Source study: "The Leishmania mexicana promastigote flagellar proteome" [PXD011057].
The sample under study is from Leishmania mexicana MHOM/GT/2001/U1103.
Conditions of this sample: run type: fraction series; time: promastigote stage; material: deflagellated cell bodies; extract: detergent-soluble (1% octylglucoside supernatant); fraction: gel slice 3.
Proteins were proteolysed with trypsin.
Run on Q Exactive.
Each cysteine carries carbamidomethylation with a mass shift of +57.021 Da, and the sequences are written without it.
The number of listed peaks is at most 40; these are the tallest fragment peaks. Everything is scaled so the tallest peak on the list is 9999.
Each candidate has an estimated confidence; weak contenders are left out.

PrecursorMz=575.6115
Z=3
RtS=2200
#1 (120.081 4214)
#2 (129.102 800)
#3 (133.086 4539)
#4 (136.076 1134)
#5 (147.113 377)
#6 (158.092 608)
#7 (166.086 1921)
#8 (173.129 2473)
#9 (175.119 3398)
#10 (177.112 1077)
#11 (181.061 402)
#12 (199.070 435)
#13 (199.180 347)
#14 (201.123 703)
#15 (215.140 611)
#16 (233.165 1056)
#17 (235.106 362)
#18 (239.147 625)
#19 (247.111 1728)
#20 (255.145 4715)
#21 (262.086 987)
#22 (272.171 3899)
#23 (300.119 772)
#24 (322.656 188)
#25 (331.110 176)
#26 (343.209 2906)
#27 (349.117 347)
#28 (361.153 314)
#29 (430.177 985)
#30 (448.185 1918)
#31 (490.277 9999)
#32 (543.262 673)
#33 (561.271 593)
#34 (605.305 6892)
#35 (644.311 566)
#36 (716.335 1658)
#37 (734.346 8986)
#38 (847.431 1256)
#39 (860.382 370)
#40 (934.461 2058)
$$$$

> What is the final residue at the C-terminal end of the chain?
R = arginine.

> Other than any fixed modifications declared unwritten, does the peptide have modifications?
Yes. What should be reported: oxidation on M2.

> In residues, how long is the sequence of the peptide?
It contains 15 residues.

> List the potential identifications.
VM[Oxidation]NSLTESLEDFAPR, firm

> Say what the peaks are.
m/z 120.081: immonium F
m/z 158.092: y1-NH3+
m/z 173.129: internal SL-CO
m/z 175.119: y1+
m/z 201.123: internal SL
m/z 215.140: internal LT
m/z 247.111: b2+
m/z 255.145: y2-NH3+
m/z 262.086: internal M[Oxidation]N
m/z 272.171: y2+
m/z 331.110: internal M[Oxidation]NS-H2O
m/z 343.209: y3+
m/z 349.117: internal M[Oxidation]NS
m/z 361.153: b3+
m/z 430.177: b4-H2O+
m/z 448.185: b4+
m/z 490.277: y4+
m/z 543.262: b5-H2O+
m/z 561.271: b5+
m/z 605.305: y5+
m/z 644.311: b6-H2O+
m/z 716.335: y6-H2O+
m/z 734.346: y6+
m/z 847.431: y7+
m/z 860.382: b8-H2O+
m/z 934.461: y8+

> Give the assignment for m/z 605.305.
m/z 605.305, ion y5+, the last 5 residues (DFAPR), charge 1+.

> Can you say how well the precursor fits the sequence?
The calculated value is m/z 575.6102, and the resulting error is +2.3 ppm.